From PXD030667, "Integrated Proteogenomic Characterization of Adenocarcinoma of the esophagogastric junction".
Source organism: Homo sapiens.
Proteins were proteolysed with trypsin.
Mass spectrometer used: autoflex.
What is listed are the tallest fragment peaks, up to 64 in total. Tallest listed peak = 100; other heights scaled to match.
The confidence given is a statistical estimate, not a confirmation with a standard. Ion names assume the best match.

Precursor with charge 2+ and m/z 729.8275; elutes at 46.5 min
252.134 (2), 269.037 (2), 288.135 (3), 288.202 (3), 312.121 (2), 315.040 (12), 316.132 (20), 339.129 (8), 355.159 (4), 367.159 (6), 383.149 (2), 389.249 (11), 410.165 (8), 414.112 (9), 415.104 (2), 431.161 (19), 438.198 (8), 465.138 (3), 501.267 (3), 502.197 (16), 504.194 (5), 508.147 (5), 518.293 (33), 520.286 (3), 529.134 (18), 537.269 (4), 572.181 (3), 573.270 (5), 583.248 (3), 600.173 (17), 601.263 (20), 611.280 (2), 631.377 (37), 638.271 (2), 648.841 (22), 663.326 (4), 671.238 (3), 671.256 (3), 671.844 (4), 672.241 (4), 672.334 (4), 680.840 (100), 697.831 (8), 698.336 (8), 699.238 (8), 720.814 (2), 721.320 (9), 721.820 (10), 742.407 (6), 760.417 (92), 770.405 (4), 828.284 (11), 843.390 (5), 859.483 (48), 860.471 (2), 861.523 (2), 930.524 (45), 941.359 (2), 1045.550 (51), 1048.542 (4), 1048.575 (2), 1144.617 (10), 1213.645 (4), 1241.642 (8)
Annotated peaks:
y2 288.202
y3 389.249
y4 518.293
y5 631.377
y6 760.417
y7 859.483
y8 930.524
y9 1045.550
y10 1144.617
b2 315.040
b3 414.112
b4 529.134
b5 600.173
b6 699.238
b7 828.284
b8 941.359
y4-NH3 501.267
y6-H2O 742.407
y11-H3PO4 1213.645
b3-H3PO4 316.132
b4-H3PO4 431.161
b4-CH4SO 465.138
b5-H3PO4 502.197
b6-H3PO4 601.263
b8-H3PO4 843.390
p-H3PO4^2 680.840
p-CH4SO^2 697.831
p-H2O^2 720.814
p-NH3^2 721.320
p-CH4SO^2+i 698.336
p-NH3^2+i 721.820
Best hit: M[Oxidation]S[Phospho]VDAVEIETLR (firm, 99%)
PTMs: oxidation on M1 and phosphorylation on S2 | Precursor mass error: -4.7 ppm | Intensity explained: 81% | Protein: General transcription factor II-I (GTF2I, P78347) | Location: 102-113 | Protein's organism: Homo sapiens | Order taken from the database: M1-S2, L11-R12